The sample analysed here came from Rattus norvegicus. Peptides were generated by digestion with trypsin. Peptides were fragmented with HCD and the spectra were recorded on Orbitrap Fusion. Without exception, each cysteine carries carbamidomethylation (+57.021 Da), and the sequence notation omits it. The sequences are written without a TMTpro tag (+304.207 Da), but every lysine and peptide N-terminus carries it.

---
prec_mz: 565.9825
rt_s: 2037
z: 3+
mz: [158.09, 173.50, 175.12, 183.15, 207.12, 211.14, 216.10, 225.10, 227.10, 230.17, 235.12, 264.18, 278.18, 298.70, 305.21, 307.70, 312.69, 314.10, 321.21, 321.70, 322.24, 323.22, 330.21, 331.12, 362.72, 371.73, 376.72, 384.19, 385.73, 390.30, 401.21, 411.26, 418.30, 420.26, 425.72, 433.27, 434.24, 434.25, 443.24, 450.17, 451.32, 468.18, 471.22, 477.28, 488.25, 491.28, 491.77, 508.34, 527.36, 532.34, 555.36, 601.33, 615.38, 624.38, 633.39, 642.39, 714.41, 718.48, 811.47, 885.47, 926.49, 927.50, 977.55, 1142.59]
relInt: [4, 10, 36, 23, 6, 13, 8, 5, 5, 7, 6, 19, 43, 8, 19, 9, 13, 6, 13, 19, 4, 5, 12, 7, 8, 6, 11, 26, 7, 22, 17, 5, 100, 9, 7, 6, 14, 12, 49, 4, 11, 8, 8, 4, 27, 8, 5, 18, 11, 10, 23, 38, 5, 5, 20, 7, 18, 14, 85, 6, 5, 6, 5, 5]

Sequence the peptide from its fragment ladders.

Converting the precursor at m/z 565.9825 (3+) to neutral mass gives 1694.926 Da.

Reading from the C-terminal end, the y series starts at water plus a proton (19.018):
y1 175.12: +156.10 = R
y3 401.21: +226.09 = tentatively E + P, order unknown
y4 488.25: +87.04 = S
y5 601.33: +113.08 = L/I
y6 714.41: +113.08 = L/I
y7 811.47: +97.06 = P
y8 926.49: +115.02 = D
What remains between the final y ion and the whole peptide (MH+)? 769.44 = an unresolved gap

b fragments, read from the N-terminus, starting with one proton (1.007):
b1 418.30: +417.29 = L/I with the terminal +304.21
b2 555.36: +137.06 = H
b3 642.39: +87.03 = S
b5 885.47: +243.08 = tentatively D + Q, or E + N, order unknown

b 642.39 plus y 926.49 differs from the neutral mass plus two protons by 128.06 = Q

These steps get as far as LHSQDPLLS{226.09}R, leaving the gaps open. Read L as L or I.

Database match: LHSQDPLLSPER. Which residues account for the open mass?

226.09: PE, 226.095 by calculation
Peptide mass: 1694.928 Da (calculated).

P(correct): 99%
Identified fragments: [(158.09, "y1-17"), (175.12, "y1"), (183.15, "int(PL-28)"), (211.14, "int(PL)"), (216.10, "int(SQ)"), (225.10, "int(HS)"), (227.10, "int(PE)"), (278.18, "b2(2+)"), (305.21, "tag ion"), (312.69, "b3-18(2+)"), (321.70, "b3(2+)"), (331.12, "int(SQD)"), (376.72, "b4-18(2+)"), (384.19, "y3-17"), (385.73, "b4(2+)"), (390.30, "a1"), (401.21, "y3"), (411.26, "int(PLLS)"), (418.30, "b1"), (434.24, "b5-18(2+)"), (443.24, "b5(2+)"), (468.18, "int(HSQD)"), (471.22, "y4-17"), (488.25, "y4"), (491.77, "b6(2+)"), (527.36, "a2"), (555.36, "b2"), (601.33, "y5"), (624.38, "b3-18"), (642.39, "b3"), (714.41, "y6"), (811.47, "y7"), (885.47, "b5"), (926.49, "y8"), (927.50, "y8 iso1")]